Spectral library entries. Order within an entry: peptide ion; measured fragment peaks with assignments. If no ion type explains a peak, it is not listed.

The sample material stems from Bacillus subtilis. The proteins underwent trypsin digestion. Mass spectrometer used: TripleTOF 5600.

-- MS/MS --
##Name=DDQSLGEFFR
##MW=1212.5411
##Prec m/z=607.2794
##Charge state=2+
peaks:
84.045: 16 immonium E-H2O
86.097: 100 immonium L/I
88.040: 10 a1+
101.072: 32 immonium Q
120.081: 30 immonium F
175.118: 29 y1+
203.066: 10 a2+
231.061: 29 b2+
655.317: 57 y5+
768.413: 17 y6+
855.431: 16 y7+
Confidence in the match: high